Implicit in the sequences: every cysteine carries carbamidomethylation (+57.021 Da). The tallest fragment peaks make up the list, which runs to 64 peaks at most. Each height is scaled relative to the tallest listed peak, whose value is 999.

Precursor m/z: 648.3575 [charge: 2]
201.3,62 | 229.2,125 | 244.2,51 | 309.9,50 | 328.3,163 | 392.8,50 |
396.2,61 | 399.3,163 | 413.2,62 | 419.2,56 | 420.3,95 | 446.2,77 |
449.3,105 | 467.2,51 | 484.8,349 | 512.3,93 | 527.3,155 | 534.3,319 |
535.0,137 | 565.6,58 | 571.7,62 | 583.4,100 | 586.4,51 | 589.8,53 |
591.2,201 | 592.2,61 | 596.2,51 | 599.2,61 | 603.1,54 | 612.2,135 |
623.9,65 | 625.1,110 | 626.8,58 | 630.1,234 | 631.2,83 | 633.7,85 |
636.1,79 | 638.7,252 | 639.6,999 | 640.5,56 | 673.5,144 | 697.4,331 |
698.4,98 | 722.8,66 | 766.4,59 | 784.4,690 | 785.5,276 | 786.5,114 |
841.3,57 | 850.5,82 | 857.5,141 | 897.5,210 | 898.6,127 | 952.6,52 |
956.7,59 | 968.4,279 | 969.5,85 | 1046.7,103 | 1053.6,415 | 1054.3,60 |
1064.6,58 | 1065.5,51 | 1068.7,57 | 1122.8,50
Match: DLVALSGGHTIGR
How sure: strong
PTMs: none
Formula: C55H94N18O18
Calculated monoisotopic mass: 1294.6993 Da
Backbone bonds with an ion: 9 of 12
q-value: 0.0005
Annotated peaks: 201.3 [a2], 229.2 [b2], 328.3 [b3 or y3-17], 392.8 [y8^2], 399.3 [b4], 446.2 [y4], 449.3 [y9^2], 484.8 [y10^2], 512.3 [b5], 534.3 [y11^2], 583.4 [y5], 591.2 [y12^2], 639.6 [precursor-18^2], 697.4 [y7], 698.4 [y7 M+1], 766.4 [y8-18], 784.4 [y8], 785.5 [y8 M+1], 850.5 [b9], 897.5 [y9], 898.6 [y9 M+1], 968.4 [y10], 969.5 [y10 M+1], 1046.7 [b11-18], 1064.6 [b11]

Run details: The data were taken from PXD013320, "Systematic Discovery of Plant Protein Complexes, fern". This sample is of Ceratopteris richardii origin. Conditions of this sample: run type: fraction series; material: frond extract; extract: native extract, size exclusion chromatography. Cleavage enzyme: trypsin. Note that the instrument was Orbitrap Fusion. MS2 resolution: low (0.5 m/z tolerance).